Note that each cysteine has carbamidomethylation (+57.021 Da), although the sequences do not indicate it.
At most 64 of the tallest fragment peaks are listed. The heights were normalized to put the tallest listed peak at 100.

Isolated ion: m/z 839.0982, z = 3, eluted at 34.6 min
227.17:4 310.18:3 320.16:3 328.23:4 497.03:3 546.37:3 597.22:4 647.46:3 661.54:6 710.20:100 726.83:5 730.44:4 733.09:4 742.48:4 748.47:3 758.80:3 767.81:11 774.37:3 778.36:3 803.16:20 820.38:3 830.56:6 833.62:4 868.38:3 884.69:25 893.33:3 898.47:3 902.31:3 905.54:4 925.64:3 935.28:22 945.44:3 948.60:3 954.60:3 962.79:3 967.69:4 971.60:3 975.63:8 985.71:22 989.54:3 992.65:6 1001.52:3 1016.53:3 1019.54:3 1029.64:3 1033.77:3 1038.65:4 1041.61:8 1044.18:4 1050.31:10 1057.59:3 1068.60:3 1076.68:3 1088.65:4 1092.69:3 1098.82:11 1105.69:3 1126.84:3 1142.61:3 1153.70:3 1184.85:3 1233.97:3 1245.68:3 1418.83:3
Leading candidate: FGDPETTYADPETVPIALRPAVR, probability 99%
Modified residues: none; Molecular formula: C113H175N29O36; Explained intensity: 63%; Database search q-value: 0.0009
Peak assignments: {"992.65": "y9", "661.54": "y12++", "1418.83": "y13", "710.20": "y13++", "767.81": "y14++", "803.16": "y15++", "884.69": "y16++", "935.28": "y17++", "985.71": "y18++", "1050.31": "y19++", "1098.82": "y20++", "1184.85": "y22++", "320.16": "b3", "647.46": "b6", "748.47": "b7", "328.23": "y3-NH3", "975.63": "y9-NH3", "893.33": "b8-H2O"}

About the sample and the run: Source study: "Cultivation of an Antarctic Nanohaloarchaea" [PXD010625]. Cell pellet bead-beaten in RIPA buffer; proteins separated on 3-8% Tris-acetate gel, silver-stained, sliced by size range, reduced, alkylated, trypsin-digested in gel; nanoLC-MS/MS on Orbitrap Fusion Lumos. The sample: run type: fraction series; organism: Candidatus Nanohaloarchaeum antarcticus with Halorubrum lacusprofundi (enrichment co-culture); material: cells (whole cell protein extract); extract: SDS-PAGE gel slice, in-gel trypsin digest; fraction: gel slice below 52 kDa. The digest was prepared with trypsin. The instrument in this experiment was Orbitrap Fusion Lumos. Fragment tolerance: 0.5 m/z.